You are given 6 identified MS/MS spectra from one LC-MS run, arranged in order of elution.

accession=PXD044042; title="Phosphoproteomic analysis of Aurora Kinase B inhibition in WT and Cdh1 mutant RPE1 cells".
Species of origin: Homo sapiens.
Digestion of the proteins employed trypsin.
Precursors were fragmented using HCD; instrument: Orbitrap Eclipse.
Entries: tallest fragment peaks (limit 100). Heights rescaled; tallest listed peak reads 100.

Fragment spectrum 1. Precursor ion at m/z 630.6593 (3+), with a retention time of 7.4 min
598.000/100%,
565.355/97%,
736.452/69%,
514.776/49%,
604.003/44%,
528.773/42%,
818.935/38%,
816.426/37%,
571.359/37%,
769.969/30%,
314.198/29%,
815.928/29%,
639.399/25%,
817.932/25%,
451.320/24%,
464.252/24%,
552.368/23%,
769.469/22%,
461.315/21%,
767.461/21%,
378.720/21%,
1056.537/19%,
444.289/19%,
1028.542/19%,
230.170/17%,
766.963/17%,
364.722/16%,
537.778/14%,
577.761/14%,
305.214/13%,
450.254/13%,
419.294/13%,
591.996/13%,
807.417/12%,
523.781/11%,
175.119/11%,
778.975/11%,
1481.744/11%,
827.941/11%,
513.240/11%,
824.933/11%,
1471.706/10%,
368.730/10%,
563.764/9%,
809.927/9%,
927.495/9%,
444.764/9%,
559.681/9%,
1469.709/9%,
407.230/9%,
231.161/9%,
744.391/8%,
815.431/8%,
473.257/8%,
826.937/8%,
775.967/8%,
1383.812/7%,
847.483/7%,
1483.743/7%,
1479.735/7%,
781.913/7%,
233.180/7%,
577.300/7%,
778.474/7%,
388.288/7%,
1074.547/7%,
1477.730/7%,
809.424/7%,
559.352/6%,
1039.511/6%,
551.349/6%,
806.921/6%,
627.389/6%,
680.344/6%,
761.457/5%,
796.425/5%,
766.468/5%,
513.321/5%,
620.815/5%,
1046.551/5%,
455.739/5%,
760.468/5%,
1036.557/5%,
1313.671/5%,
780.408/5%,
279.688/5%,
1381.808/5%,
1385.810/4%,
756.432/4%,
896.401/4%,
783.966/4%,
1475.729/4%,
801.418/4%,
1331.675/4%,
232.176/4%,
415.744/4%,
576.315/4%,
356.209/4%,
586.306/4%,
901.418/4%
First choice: (+304.21)-RPS(+79.97)EGNEPSTK(+304.21)
Estimated probability: 0.99
Error: +1.0 ppm
Explained intensity: 35%
Order not shown by the fragments: S3-E4, G5-N6
Fragment assignments: parent-H3PO4^3 (598.000); y4 (736.452); b7-H3PO4^2 (528.773); b3-H3PO4^2 (314.198); y3 (639.399); y1 (451.320); b6-H3PO4^2 (464.252); y2 (552.368); b1 (461.315); b4-H3PO4^2 (378.720); b7-H3PO4 (1056.537); b7^2 (577.761); tag ion (305.214); b6^2 (513.240); y4^2 (368.730); b6-H3PO4 (927.495); b5-H3PO4^2 (407.230); b1^2 (231.161); y5-H2O (847.483); b8-H3PO4^2 (577.300); b3-H3PO4 (627.389); b9-H3PO4^2 (620.815); y7 (1036.557); b2^2 (279.688); b4-H3PO4 (756.432); y10-H3PO4 (1331.675)

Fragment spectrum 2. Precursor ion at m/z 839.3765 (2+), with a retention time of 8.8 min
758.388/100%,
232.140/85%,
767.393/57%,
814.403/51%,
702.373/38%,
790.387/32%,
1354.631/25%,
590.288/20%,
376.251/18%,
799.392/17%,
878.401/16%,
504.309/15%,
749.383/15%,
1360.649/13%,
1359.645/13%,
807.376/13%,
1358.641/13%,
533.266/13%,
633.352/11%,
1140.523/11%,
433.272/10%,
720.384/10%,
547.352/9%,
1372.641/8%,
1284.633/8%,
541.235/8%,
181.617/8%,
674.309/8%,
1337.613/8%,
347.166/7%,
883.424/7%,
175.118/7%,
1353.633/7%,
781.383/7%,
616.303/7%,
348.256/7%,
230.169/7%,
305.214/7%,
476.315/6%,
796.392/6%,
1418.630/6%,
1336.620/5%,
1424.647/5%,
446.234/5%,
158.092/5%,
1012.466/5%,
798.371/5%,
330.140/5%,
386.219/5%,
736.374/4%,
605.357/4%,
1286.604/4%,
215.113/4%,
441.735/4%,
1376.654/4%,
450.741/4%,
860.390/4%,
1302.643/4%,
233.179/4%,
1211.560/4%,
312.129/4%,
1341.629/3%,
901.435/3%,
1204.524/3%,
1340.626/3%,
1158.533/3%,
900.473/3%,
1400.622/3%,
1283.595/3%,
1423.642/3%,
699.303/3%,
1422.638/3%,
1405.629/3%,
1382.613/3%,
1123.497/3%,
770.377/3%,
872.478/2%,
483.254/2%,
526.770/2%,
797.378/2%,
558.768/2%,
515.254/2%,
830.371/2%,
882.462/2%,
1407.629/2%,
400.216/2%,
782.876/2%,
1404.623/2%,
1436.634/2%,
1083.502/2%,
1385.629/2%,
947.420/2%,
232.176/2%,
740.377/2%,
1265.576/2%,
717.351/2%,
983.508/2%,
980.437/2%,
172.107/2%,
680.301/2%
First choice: (+304.21)-AGAES(+79.97)PTM(+15.99)SVDGR
Estimated probability: 0.99
Error: -1.0 ppm
Explained intensity: 43%
Order not shown by the fragments: P6-T7
Fragment assignments: y2 (232.140); y8-CH4SO (814.403); b5-H3PO4 (702.373); parent-H3PO4^2 (790.387); b1 (376.251); y8 (878.401); b3 (504.309); parent-CH4SO^2 (807.376); y5 (533.266); b4 (633.352); b2 (433.272); y3 (347.166); y1 (175.118); y6-CH4SO (616.303); a1 (348.256); tag ion (305.214); a3 (476.315); y4 (446.234); y1-NH3 (158.092); y3-NH3 (330.140); a4 (605.357); y2-NH3 (215.113); y8-H2O (860.390); y12-H3PO4 (1204.524); b7-H3PO4 (900.473); b11-CH4SO (1382.613); y5-H2O (515.254); parent-H2O^2 (830.371); y9-H3PO4 (947.420); y7-CH4SO (717.351); b7-H2O (980.437); y6 (680.301)

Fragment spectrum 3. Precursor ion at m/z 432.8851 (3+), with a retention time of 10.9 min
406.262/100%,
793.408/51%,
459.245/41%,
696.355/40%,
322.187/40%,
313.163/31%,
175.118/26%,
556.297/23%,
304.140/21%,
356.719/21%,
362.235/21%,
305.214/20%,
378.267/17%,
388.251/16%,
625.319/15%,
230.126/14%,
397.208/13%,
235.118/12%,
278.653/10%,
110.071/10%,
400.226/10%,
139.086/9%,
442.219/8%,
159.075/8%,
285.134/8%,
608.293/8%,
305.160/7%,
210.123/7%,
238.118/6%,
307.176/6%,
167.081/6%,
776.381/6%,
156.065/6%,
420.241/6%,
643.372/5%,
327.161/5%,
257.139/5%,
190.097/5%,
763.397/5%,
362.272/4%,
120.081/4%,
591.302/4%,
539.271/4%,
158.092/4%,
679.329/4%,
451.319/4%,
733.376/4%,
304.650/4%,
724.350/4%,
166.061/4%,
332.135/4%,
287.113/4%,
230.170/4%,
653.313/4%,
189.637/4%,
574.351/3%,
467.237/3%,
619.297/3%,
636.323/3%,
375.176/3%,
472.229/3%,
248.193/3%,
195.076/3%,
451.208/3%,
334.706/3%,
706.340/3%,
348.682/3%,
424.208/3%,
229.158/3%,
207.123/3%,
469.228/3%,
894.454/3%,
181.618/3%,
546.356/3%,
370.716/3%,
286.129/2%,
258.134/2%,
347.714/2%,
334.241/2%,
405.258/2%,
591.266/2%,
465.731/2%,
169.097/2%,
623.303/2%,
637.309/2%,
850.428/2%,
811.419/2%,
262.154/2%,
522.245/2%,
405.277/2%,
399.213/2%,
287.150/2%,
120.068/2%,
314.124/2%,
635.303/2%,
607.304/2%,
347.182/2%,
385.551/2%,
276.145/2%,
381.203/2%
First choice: (+304.21)-TPAS(+79.97)PHFR
Estimated probability: 0.99
Error: -1.0 ppm
Explained intensity: 63%
Order not shown by the fragments: P2-A3
Fragment assignments: b1 (406.262); y7-H3PO4 (793.408); y3 (459.245); y6-H3PO4 (696.355); y2 (322.187); y5-H3PO4^2 (313.163); y1 (175.118); y4 (556.297); tag ion (305.214); a1 (378.267); y5-H3PO4 (625.319); y3^2 (230.126); y7-H3PO4^2 (397.208); PH internal (235.118); y4^2 (278.653); immonium H (110.071); parent-H3PO4^3 (400.226); y3-NH3 (442.219); HF internal (285.134); y2-NH3 (305.160); b4-H3PO4 (643.372); HF-CO internal (257.139); immonium F (120.081); y4-NH3 (539.271); y1-NH3 (158.092); b3 (574.351); y6-H3PO4^2 (348.682); PH-CO internal (207.123); a3 (546.356); PA internal (169.097)

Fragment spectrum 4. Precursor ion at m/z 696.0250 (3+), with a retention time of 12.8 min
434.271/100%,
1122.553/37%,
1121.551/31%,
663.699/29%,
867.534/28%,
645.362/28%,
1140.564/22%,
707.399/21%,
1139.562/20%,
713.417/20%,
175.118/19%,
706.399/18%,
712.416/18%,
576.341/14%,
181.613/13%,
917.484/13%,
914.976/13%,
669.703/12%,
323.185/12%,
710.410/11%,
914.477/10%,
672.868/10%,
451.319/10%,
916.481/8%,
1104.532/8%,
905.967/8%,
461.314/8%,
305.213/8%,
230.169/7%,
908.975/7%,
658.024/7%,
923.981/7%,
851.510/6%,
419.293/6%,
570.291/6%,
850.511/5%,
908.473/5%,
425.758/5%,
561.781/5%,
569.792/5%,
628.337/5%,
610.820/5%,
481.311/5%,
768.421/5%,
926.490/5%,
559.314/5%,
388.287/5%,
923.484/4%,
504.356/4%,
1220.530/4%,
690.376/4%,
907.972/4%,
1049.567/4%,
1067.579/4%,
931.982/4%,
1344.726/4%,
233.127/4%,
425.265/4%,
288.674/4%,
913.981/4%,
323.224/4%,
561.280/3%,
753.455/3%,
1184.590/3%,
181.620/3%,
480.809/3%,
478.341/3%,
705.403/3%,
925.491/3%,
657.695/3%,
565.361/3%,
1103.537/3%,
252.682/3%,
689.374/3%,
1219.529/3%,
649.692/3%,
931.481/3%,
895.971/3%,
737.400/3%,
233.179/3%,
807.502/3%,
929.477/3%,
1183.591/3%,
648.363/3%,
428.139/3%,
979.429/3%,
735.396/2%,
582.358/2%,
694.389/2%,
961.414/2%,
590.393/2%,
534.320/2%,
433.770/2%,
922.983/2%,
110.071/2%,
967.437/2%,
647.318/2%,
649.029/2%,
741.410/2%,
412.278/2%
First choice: (+304.21)-RDS(+79.97)PTYDPYK(+304.21)R
Estimated probability: 0.95
Error: -0.5 ppm
Explained intensity: 40%
Order not shown by the fragments: S3-D7, P8-K10
Fragment assignments: y4^2 (434.271); b7-H3PO4+i (1122.553); b7-H3PO4 (1121.551); y4 (867.534); b3-H3PO4 (645.362); y1 (175.118); b2 (576.341); b3-H3PO4^2 (323.185); b1 (461.314); tag ion (305.213); y4-NH3+i (851.510); y4-NH3 (850.511); y4-NH3^2 (425.758); b2-NH3 (559.314); b7+i (1220.530); b2^2 (288.674); b7-H3PO4^2 (561.280); y3-NH3 (753.455); b7 (1219.529); y2-NH3 (590.393)

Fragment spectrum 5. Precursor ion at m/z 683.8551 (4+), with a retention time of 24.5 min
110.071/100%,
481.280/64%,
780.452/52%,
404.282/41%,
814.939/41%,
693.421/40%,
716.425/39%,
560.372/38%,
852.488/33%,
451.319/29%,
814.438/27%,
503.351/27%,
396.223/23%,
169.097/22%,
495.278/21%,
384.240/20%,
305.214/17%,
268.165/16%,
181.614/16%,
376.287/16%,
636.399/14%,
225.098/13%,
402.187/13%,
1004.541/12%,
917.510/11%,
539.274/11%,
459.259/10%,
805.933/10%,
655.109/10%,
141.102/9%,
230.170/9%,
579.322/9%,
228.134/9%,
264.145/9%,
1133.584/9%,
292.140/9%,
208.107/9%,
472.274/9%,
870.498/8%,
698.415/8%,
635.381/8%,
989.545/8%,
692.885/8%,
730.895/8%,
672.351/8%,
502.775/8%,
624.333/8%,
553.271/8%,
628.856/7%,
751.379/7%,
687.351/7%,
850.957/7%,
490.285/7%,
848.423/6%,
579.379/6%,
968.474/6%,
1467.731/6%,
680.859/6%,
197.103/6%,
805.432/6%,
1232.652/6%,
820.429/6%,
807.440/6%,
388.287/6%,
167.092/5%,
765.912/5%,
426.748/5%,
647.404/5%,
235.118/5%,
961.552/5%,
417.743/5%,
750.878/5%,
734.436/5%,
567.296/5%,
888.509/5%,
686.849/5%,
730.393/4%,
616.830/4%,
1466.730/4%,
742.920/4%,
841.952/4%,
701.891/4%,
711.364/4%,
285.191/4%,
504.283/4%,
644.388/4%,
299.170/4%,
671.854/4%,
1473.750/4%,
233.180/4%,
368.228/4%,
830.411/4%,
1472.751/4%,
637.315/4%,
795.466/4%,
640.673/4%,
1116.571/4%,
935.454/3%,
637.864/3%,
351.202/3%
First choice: (+304.21)-VVGSS(+79.97)PGHPAVQVESHSGGQK(+304.21)
Estimated probability: 0.98
Error: -1.0 ppm
Explained intensity: 65%
Order not shown by the fragments: S5-G7
Fragment assignments: immonium H (110.071); y5 (780.452); b1 (404.282); y13^2+i (814.939); y4 (693.421); b5-H3PO4 (716.425); b3 (560.372); y1 (451.319); y13^2 (814.438); b2 (503.351); PAVQ internal (396.223); PA internal (169.097); tag ion (305.214); PAV internal (268.165); a1 (376.287); y3 (636.399); SH internal (225.098); y7 (1004.541); y6 (917.510); y6^2 (459.259); y13-H2O^2+i (805.933); PA-CO internal (141.102); VQ internal (228.134); y8 (1133.584); PGH internal (292.140); b7-H3PO4 (870.498); y10-NH3^2 (672.351); y7^2 (502.775); PAVQVE internal (624.333); b8^2 (553.271); b12^2+i (751.379); b11^2+i (687.351); y2 (579.379); b7 (968.474); y10^2 (680.859); SH-CO internal (197.103); y13-H2O^2 (805.432); y9 (1232.652); y12^2 (765.912); b4 (647.404); HP internal (235.118); b12^2 (750.878); y8^2 (567.296); b11^2 (686.849); y11^2 (730.393); y9^2 (616.830); b12-H3PO4^2 (701.891); b8-H3PO4^2 (504.283); AVQ internal (299.170); y10-H2O^2 (671.854); b10^2 (637.315); b11-H3PO4^2 (637.864)

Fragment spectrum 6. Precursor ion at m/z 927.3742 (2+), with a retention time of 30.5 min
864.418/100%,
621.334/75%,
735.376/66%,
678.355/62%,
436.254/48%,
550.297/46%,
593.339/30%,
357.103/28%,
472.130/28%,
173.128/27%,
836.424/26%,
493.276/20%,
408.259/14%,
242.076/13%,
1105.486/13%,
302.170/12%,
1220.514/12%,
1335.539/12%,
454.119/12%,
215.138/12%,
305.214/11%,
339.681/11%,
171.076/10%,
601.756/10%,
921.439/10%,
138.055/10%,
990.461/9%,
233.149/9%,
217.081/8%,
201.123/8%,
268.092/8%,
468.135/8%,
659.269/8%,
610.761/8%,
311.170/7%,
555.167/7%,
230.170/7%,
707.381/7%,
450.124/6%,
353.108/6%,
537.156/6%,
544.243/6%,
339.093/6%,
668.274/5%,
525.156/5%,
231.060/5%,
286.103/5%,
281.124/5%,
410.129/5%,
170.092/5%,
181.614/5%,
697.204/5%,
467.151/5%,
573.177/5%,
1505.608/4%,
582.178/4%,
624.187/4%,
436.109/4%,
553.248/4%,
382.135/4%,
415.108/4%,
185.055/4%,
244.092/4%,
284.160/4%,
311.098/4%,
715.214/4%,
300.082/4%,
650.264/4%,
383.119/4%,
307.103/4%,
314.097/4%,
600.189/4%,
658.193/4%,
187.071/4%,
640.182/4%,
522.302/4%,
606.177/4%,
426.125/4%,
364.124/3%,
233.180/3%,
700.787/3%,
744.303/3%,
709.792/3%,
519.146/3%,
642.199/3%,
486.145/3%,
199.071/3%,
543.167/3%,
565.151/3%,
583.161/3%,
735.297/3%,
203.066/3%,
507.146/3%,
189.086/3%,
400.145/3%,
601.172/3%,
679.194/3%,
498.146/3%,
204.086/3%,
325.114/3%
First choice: (+304.21)-MGGAGGEGS(+79.97)DDDTSLT
Estimated probability: 0.99
Error: -1.1 ppm
Explained intensity: 64%
Order not shown by the fragments: S9-S14, L15-T16
Fragment assignments: b7 (864.418); b4 (621.334); b6 (735.376); b5 (678.355); b1 (436.254); b3 (550.297); a4 (593.339); SL-CO internal (173.128); a7 (836.424); b2 (493.276); a1 (408.259); b10-H3PO4 (1105.486); y3-H2O (302.170); b11-H3PO4 (1220.514); b12-H3PO4 (1335.539); y2-H2O (215.138); tag ion (305.214); TS-H2O internal (171.076); b8 (921.439); b9-H3PO4 (990.461); y2 (233.149); DT internal (217.081); SL internal (201.123); a6 (707.381); DD internal (231.060); GGE internal (244.092); GE internal (187.071); a3 (522.302); DT-H2O internal (199.071); DD-CO internal (203.066); TS internal (189.086)